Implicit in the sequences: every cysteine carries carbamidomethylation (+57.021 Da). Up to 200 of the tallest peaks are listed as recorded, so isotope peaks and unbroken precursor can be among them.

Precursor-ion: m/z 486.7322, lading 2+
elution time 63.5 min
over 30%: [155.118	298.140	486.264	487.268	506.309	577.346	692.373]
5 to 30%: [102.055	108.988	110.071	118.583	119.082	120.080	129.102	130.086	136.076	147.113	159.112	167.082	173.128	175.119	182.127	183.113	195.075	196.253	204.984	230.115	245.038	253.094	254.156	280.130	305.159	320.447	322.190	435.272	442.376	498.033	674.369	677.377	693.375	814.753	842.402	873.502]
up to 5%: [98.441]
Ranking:
- S(ph)IDAALFR (firm, 99%)
Mods: phosphorylation on S1 | Formula: C40H66N11O15P | Calculated monoisotopic mass: 971.4477 Da | Share of listed intensity explained: 45% | Cleavages seen: 6 of 7 | Protein's organism: Mus musculus | Observed mass: 971.450 Da
Labelled peaks: 175.119 (y1), 322.190 (y2), 435.272 (y3), 506.309 (y4), 577.346 (y5), 692.373 (y6), 305.159 (y2-NH3), 674.369 (y6-H2O), 183.113 (b2-H3PO4), 298.140 (b3-H3PO4), 253.094 (a2), 120.080 (immonium F), 693.375 (y6+i)

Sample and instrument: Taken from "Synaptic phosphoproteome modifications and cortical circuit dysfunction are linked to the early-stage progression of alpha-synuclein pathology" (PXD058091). Sampled organism(s): Mus musculus. Experimental condition: strain: C57; material: sensorimotor cortex homogenate; treatment: monomeric alpha-synuclein (control); time: 3 months post-injection; extract: phosphopeptide enrichment (PolyMAC). Proteolysis: trypsin. Instrument: Orbitrap Fusion Lumos (fragmentation by HCD).